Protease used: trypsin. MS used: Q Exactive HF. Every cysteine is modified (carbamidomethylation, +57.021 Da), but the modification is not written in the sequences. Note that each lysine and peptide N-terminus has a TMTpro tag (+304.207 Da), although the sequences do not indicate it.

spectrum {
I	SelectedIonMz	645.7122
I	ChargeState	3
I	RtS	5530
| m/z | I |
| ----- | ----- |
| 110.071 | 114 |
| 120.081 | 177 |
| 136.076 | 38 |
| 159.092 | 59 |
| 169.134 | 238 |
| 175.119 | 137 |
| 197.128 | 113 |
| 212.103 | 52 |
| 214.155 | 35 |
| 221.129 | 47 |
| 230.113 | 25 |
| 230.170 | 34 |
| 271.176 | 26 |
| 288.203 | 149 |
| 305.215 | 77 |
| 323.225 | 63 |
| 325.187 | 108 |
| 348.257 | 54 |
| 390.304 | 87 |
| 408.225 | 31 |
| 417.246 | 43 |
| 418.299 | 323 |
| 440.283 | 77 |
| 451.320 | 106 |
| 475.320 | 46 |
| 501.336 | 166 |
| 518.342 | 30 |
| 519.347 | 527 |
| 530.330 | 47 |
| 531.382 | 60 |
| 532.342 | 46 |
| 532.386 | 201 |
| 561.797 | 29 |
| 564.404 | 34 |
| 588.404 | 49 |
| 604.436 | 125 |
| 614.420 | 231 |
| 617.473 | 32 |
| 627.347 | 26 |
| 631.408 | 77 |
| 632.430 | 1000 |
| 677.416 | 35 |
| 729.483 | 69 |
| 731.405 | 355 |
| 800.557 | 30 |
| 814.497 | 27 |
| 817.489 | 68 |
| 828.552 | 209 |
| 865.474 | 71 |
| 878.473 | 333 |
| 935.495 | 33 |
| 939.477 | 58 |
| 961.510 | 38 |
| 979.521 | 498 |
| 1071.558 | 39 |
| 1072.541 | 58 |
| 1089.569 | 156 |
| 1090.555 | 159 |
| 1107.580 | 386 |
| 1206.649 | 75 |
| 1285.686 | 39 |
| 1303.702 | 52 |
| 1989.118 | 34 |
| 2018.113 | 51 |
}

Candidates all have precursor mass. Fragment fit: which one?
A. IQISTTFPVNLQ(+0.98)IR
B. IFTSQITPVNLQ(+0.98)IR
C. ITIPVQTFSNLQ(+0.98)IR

Select C (ITIPVQTFSNLQ(+0.98)IR). Matching the b and y ions to the spectrum gives 5 for A, 5 for B and 15 for C.

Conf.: 0.99
Marked peaks: {"b3": 632.43, "b2": 519.35, "y8": 979.52, "y9": 1107.58, "y6": 731.41, "y7": 878.47, "b1": 418.30, "internal PV-CO": 169.13, "b3-H2O": 614.42, "b5": 828.55, "imm(F)": 120.08, "b2-H2O": 501.34, "y9-NH3": 1090.56, "y9-H2O": 1089.57, "y2": 288.20, "y1": 175.12, "a3": 604.44, "internal PV": 197.13, "internal PVQ": 325.19, "a1": 390.30, "intact tag": 305.22, "y10": 1206.65, "b4": 729.48, "internal QT-H2O": 212.10, "y11": 1303.70, "y4": 530.33, "y3": 417.25, "y11-H2O": 1285.69, "y8-H2O": 961.51, "a5": 800.56, "y5-NH3": 627.35, "y2-NH3": 271.18, "internal QT": 230.11}